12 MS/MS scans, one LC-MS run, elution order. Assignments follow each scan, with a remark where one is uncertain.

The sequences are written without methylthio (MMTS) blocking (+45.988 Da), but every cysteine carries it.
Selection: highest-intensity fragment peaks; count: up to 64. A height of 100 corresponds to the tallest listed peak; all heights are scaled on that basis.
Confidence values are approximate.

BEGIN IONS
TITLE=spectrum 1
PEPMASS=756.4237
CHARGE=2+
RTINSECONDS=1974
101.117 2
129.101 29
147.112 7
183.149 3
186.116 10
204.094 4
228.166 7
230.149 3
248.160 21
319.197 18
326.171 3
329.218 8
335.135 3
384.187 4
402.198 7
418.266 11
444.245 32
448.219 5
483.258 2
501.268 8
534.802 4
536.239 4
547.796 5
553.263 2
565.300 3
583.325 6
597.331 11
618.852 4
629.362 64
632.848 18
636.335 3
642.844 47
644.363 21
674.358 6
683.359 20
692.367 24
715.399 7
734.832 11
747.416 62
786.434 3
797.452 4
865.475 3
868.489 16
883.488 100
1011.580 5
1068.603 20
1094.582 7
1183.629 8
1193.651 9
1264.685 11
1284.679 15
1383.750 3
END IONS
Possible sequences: {"KVTDGKPAAPEVATK": "99%"}
Chemical formula: C66H114N18O22; Precursor mass error: -1.8 ppm; Bond coverage: 13 of 14; Precursor neutral mass: 1510.833 Da; Termini: one end was not made by the enzyme
Fragment assignments: 883.488: y9, 629.362: b6, 747.416: precursor-H2O 2+, 642.844: y13 2+, 444.245: b4, 129.101: y1-H2O, 248.160: y2, 644.363: y6, 1068.603: y11, 319.197: y3, 632.848: b13 2+, 868.489: b9, 1284.679: y13, 418.266: y4, 1264.685: b13, 597.331: b12 2+, 1193.651: b12, 1183.629: y12, 329.218: b3, 501.268: b5, 715.399: y7, 402.198: int(TDGK), 1094.582: b11, 147.112: y1, 547.796: b11 2+, 1011.580: y10, 797.452: b8, 534.802: y11 2+, 326.171: int(PEV), 565.300: int(PAAPEV), 1383.750: y14, 786.434: y8, 865.475: y9-H2O, 230.149: y2-H2O, 483.258: b5-H2O

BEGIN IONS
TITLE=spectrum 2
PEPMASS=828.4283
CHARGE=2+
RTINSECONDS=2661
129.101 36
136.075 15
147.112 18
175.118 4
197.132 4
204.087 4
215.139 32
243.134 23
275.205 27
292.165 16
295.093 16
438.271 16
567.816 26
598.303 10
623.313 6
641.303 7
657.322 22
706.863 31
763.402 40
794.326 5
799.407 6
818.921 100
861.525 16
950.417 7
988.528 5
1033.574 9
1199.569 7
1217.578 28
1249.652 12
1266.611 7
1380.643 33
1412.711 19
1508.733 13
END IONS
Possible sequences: {"EIYDTGDRPAVYKK via the M+1 peak": "99%"}
Chemical formula: C74H115N19O24; Bond coverage: 10 of 13; Precursor neutral mass: 1654.842 Da (M+1 peak)
Fragment assignments: 818.921: precursor-H2O 2+, 763.402: y13 2+, 129.101: y1-H2O, 1380.643: b12, 215.139: a2, 706.863: y12 2+, 1217.578: b11, 275.205: y2, 567.816: y10 2+, 243.134: b2, 1412.711: y12, 147.112: y1, 438.271: y3, 292.165: int(YK), 861.525: y7, 136.075: imm(Y), 1508.733: b13, 1249.652: y11, 1033.574: y9, 950.417: b8, 1199.569: b11-H2O, 794.326: b7

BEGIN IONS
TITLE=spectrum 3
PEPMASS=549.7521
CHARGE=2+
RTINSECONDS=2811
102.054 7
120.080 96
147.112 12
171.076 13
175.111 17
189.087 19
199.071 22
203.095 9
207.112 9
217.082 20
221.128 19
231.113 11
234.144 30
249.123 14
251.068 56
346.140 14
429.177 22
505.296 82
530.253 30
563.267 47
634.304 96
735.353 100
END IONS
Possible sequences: {"ESFTADDVSK": "99%"}
Chemical formula: C46H71N11O20; Precursor mass error: +1.8 ppm; Bond coverage: 6 of 9; Precursor neutral mass: 1097.490 Da; Termini: one end was not made by the enzyme
Fragment assignments: 735.353: y7, 634.304: y6, 120.080: imm(F), 563.267: y5, 234.144: y2, 199.071: b2-H2O, 217.082: b2, 189.087: a2, 221.128: int(FT-CO), 346.140: b3-H2O, 249.123: int(FT), 147.112: y1, 231.113: int(FT-H2O), 102.054: a1

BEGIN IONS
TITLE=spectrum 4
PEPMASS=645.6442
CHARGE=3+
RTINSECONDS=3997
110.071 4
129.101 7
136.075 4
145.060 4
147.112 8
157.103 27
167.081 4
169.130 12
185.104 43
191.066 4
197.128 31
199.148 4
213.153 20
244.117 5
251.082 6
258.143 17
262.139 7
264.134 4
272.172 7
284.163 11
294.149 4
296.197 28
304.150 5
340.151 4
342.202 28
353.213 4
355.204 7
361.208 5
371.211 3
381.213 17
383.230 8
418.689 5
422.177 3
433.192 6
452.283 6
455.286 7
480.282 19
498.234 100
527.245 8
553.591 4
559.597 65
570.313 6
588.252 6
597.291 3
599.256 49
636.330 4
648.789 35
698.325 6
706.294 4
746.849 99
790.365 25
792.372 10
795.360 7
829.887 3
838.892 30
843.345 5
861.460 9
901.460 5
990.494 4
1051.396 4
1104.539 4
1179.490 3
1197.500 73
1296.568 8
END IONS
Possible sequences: {"SGLPSPVVPEQHDDDVDK via the M+1 peak": "99%"}
Chemical formula: C82H128N22O32; Bond coverage: 12 of 17; Precursor neutral mass: 1933.911 Da (M+1 peak)
Fragment assignments: 746.849: y13 2+, 1197.500: y10, 559.597: y15 3+, 599.256: y10 2+, 648.789: y11 2+, 197.128: int(PV), 838.892: y15 2+, 296.197: int(PVV), 790.365: y14 2+, 480.282: int(PSPVV), 381.213: int(PSPV), 258.143: b3, 284.163: int(SPV), 1296.568: y11, 383.230: int(SPVV), 147.112: y1, 129.101: y1-H2O, 262.139: y2, 698.325: y12 2+, 361.208: y3, 843.345: y7, 706.294: y6, 145.060: b2, 110.071: imm(H), 829.887: y15-H2O 2+, 597.291: y16 3+, 422.177: y7 2+, 1179.490: y10-H2O

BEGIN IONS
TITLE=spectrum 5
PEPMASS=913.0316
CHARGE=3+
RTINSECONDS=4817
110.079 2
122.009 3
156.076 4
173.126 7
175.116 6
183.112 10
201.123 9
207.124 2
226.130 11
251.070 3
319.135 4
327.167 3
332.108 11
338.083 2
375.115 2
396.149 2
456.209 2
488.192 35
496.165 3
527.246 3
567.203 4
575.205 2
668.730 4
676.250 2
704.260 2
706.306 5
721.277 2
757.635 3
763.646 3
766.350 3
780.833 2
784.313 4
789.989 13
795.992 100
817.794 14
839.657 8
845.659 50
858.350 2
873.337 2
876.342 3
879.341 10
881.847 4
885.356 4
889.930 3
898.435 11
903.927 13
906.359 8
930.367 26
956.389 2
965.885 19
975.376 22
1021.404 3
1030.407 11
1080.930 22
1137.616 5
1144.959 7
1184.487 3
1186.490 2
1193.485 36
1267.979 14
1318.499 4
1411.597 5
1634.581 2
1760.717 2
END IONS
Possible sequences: {"VTCPQTEAPKPSGGPCDPSSHAGCDR via the M+2 peak": "99%"}
Chemical formula: C107H171N33O39S6; Bond coverage: 17 of 25; Precursor neutral mass: 2736.073 Da (M+2 peak)
Fragment assignments: 795.992: y23 3+, 845.659: y24 3+, 1193.485: y23 2+, 488.192: y9 2+, 930.367: y18 2+, 1080.930: y21 2+, 975.376: y9, 965.885: y19 2+, 1267.979: y24 2+, 817.794: y16 2+, 1030.407: y20 2+, 332.108: b3-H2O, 879.341: y25 3+, 183.112: b2-H2O, 201.123: b2, 906.359: precursor-H2O 3+, 1144.959: y22 2+, 173.126: a2, 175.116: y1, 1318.499: y25 2+, 668.730: y12 2+, 567.203: y5, 881.847: y17 2+, 527.246: int(PQTEA), 1021.404: y20-H2O 2+, 327.167: int(PQT), 1184.487: y23-H2O 2+, 496.165: y4, 704.260: y6, 456.209: int(PQTE), 1760.717: b17, 375.115: int(CPQ), 956.389: b9-NH3, 858.350: b8-H2O, 1634.581: y16, 396.149: y7 2+

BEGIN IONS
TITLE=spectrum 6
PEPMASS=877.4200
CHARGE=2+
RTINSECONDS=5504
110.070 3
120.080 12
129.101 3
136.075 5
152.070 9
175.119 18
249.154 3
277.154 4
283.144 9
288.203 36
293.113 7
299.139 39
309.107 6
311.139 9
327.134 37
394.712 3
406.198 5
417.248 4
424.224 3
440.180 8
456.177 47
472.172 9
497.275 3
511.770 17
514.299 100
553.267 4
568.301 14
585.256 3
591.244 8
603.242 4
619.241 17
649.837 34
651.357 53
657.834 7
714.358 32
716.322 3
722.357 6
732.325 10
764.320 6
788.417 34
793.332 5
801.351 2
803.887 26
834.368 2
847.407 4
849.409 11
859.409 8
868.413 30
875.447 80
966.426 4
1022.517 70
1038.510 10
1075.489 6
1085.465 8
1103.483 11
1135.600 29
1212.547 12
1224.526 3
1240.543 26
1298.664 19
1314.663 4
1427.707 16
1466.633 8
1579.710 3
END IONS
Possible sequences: no confident match
Precursor neutral mass: 1752.825 Da

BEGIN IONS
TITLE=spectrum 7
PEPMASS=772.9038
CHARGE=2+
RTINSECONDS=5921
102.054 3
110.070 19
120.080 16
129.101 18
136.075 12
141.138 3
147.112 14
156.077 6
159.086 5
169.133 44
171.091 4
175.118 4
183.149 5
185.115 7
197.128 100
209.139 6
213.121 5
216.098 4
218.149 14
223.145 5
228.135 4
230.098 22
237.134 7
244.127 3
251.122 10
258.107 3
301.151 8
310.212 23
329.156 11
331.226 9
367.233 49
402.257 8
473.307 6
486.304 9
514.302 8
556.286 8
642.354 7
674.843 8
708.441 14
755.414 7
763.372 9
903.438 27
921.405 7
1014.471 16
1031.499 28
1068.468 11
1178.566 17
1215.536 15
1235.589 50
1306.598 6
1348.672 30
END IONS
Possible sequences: {"(+26)-VALGFQEGDEAALAK": "85%"}
Precursor mass error: +3.1 ppm; Bond coverage: 8 of 14; Precursor neutral mass: 1543.793 Da
Fragment assignments: 197.128: b2, 1235.589: y12, 367.233: b4, 169.133: a2, 1348.672: y13, 1031.499: y10, 903.438: y9, 310.212: b3, 129.101: y1-H2O, 1178.566: y11, 120.080: imm(F), 1014.471: y10-NH3, 147.112: y1, 218.149: y2, 486.304: a5, 514.302: b5, 674.843: y13 2+, 642.354: b6, 473.307: y5, 258.107: int(QE), 102.054: imm(E)

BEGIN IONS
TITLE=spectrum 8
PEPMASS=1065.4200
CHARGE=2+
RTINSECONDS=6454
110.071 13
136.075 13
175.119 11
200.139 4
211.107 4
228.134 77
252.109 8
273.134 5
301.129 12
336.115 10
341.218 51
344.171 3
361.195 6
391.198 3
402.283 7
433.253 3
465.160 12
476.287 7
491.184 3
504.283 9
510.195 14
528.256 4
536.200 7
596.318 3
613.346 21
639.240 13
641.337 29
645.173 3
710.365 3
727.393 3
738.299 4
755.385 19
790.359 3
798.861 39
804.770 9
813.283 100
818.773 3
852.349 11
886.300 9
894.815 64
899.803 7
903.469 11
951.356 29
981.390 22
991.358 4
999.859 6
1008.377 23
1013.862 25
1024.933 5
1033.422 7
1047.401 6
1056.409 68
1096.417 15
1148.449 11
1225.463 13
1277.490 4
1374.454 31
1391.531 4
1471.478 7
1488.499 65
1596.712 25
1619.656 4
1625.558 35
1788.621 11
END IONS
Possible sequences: {"LNIYHNCEDENVECWR via the M+1 peak": "99%"}
Chemical formula: C88H129N25O29S4; Bond coverage: 15 of 15; Precursor neutral mass: 2128.825 Da (M+1 peak)
Fragment assignments: 813.283: y12 2+, 228.134: b2, 1056.409: precursor-NH3 2+, 1488.499: y11, 894.815: y13 2+, 341.218: b3, 1625.558: y12, 1374.454: y10, 641.337: b5, 951.356: y14 2+, 1008.377: y15 2+, 981.390: y7, 613.346: a5, 755.385: b6, 1096.417: y8, 510.195: y3, 110.071: imm(H), 639.240: y4, 1225.463: y9, 136.075: imm(Y), 301.129: int(YH), 175.119: y1, 1788.621: y13, 1148.449: b9, 852.349: y6, 886.300: y13-NH3 2+, 804.770: y12-NH3 2+, 504.283: b4, 252.109: int(HN), 476.287: a4, 1033.422: b8, 1471.478: y11-NH3, 361.195: y2, 999.859: y15-NH3 2+, 273.134: int(YH-CO), 1391.531: b11, 1619.656: b13, 200.139: a2, 738.299: y5, 528.256: int(NIYH), 1277.490: b10, 211.107: b2-NH3, 391.198: int(NIY), 344.171: y2-NH3

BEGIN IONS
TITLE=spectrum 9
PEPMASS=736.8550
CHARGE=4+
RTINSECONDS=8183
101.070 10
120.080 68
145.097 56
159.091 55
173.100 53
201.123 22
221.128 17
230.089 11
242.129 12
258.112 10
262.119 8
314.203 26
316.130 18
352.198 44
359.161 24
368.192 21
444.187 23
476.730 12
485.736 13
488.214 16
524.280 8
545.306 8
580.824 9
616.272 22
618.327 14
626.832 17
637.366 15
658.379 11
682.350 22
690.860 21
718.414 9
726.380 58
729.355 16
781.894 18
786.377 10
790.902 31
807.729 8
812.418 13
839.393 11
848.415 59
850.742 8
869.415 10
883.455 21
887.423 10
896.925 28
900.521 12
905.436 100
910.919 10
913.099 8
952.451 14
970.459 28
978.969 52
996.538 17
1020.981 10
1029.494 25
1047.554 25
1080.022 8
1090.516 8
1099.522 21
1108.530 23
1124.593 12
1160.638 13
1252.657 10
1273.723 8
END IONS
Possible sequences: {"TAWEQLGTTFNDEAQQQLAHHGLP(ox)HV": "25%", "TAWEQLGTTFNDEAQQQLAH(ox)HGLPHV": "20%", "TAWEQLGTTFNDEAQQQLAHH(ox)GLPHV": "20%", "TAWEQLGTTFNDEAQQQLAHHGLPH(ox)V": "5%"}
Same sequence; the site is what is uncertain.
Precursor neutral mass: 2943.391 Da
Fragment assignments (best match): 905.436: y16 2+, 120.080: imm(F), 848.415: y15 2+, 726.380: y13 2+, 145.097: a2, 159.091: imm(W), 978.969: y17 2+, 790.902: y14 2+, 896.925: y16-NH3 2+, 970.459: b9-H2O, 1029.494: y18 2+, 444.187: int(WEQ), 1108.530: y20 2+, 616.272: b5, 682.350: y12-NH3 2+, 883.455: y8, 368.192: y3, 1099.522: y20-H2O 2+, 690.860: y12 2+, 781.894: y14-H2O 2+, 316.130: int(WE), 626.832: y11 2+, 996.538: y9, 488.214: b4, 729.355: b6, 812.418: y7, 1124.593: y10, 869.415: b8-H2O, 101.070: imm(Q), 786.377: b7, 1020.981: y18-NH3 2+, 887.423: b8, 1252.657: y11, 262.119: int(FN), 1080.022: y19 2+

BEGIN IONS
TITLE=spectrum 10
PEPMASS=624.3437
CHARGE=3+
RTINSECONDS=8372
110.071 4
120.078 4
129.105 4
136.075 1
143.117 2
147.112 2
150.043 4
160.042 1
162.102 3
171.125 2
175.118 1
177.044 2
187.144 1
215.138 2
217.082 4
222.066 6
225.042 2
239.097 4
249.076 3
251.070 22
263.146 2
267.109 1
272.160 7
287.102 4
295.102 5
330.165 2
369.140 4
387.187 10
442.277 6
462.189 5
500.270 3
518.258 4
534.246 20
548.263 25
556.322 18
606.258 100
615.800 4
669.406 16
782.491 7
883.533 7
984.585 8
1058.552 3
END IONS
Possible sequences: {"DTIGIGGGDVTTLLNGLPR via the M+2 peak": "99%"}
Chemical formula: C80H137N23O28; Bond coverage: 11 of 18; Precursor neutral mass: 1870.009 Da (M+2 peak)
Fragment assignments: 556.322: y5, 669.406: y6, 387.187: b4, 984.585: y9, 272.160: int(TIG), 883.533: y8, 782.491: y7, 442.277: y4, 217.082: b2, 500.270: b5, 330.165: b3, 175.118: y1

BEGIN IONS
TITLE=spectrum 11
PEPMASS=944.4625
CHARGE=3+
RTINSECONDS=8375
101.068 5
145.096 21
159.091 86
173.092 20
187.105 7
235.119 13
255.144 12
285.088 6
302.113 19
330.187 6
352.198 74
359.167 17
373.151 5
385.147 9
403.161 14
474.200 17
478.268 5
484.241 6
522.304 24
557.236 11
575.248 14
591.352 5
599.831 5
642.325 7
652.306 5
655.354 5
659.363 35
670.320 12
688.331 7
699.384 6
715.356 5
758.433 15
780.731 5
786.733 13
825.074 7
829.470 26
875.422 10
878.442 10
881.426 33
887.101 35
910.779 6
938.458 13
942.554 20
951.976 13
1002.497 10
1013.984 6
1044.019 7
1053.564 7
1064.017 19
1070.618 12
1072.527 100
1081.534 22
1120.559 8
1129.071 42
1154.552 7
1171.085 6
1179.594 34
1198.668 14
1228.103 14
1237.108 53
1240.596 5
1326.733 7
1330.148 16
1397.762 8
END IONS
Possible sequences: {"TAWDTLGT(-h2o)TFNDEAQQQLAVHGLPHV": "80%", "TAWDTLGTT(-h2o)FNDEAQQQLAVHGLPHV": "10%"}
Same sequence; the site is what is uncertain.
Precursor neutral mass: 2830.366 Da
Fragment assignments (best match): 1072.527: y20 2+, 159.091: imm(W), 352.198: y3, 1237.108: y23 2+, 1129.071: y21 2+, 659.363: y6, 887.101: y24 3+, 1179.594: y22 2+, 829.470: y8, 522.304: y5, 145.096: a2, 173.092: b2, 942.554: y9, 302.113: int(WD), 1064.017: y20-NH3 2+, 359.167: b3, 474.200: b4, 1330.148: y24 2+, 758.433: y7, 575.248: b5, 1228.103: y23-H2O 2+, 403.161: int(WDT), 1198.668: y11, 938.458: precursor-H2O 3+, 235.119: int(PH), 951.976: y17 2+, 1070.618: y10, 670.320: b6-H2O, 255.144: y2, 557.236: b5-H2O, 878.442: y16 2+, 1002.497: y18 2+, 385.147: int(WDT-H2O), 1120.559: y21-NH3 2+, 1397.762: y13, 825.074: y23 3+, 1326.733: y12, 1044.019: y19 2+, 688.331: b6, 1171.085: y22-NH3 2+, 330.187: y6 2+, 699.384: y13 2+, 910.779: y25 3+, 1240.596: b23 2+, 373.151: int(AWD), 599.831: y11 2+, 655.354: y12-NH3 2+

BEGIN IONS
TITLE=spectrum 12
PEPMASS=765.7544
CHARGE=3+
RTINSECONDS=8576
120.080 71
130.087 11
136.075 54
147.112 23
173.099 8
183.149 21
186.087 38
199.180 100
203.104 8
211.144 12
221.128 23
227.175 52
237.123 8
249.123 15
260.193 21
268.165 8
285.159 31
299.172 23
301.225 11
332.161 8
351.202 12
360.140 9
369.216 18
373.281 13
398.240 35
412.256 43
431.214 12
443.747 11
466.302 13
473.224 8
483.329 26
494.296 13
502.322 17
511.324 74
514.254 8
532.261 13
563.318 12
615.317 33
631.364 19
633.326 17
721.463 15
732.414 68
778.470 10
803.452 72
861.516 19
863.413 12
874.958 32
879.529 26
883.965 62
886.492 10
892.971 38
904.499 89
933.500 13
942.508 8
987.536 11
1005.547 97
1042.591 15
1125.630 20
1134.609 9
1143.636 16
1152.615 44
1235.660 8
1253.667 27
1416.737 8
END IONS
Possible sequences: {"LIGQVPIGTYTFTTATQ(deam)EIIK": "99%"}
Chemical formula: C106H171N23O33; Precursor mass error: +0.2 ppm; Bond coverage: 17 of 20; Precursor neutral mass: 2294.241 Da
Fragment assignments: 199.180: a2, 1005.547: y9, 904.499: y8, 511.324: b5, 803.452: y7, 120.080: imm(F), 732.414: y6, 883.965: y16-H2O 2+, 136.075: imm(Y), 227.175: b2, 1152.615: y10, 412.256: b4, 892.971: y16 2+, 186.087: int(GQ), 398.240: int(IGQV), 285.159: int(GQV), 1253.667: y11, 879.529: b9, 483.329: a5, 147.112: y1, 221.128: int(TF-CO), 299.172: int(IGQ), 183.149: int(PI-CO), 260.193: y2, 1125.630: b11-H2O, 631.364: y5, 861.516: b9-H2O, 369.216: int(PIGT), 633.326: int(PIGTYT), 502.322: y4, 1143.636: b11, 721.463: b7, 249.123: int(TF), 1042.591: b10, 494.296: b5-NH3, 933.500: y17-H2O 2+, 373.281: y3, 211.144: int(PI), 987.536: y9-H2O, 130.087: y1-NH3, 443.747: y8-H2O 2+, 886.492: y8-H2O, 778.470: b8, 360.140: int(TQ(deam)E), 1134.609: y10-H2O, 203.104: int(TT), 1235.660: y11-H2O, 268.165: int(PIG), 473.224: int(TQ(deam)EI), 1416.737: y12, 942.508: y17 2+

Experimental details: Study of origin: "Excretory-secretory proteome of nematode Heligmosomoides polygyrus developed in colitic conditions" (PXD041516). The analysed material came from Heligmosomoides polygyrus bakeri. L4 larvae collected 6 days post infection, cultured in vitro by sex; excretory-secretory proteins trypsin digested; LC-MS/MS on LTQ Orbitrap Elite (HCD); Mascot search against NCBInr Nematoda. Sample details: material: excretory-secretory products; time: L4 stage (6 days post infection). enzyme=trypsin. Tandem mass spectra were obtained on LTQ Orbitrap Elite.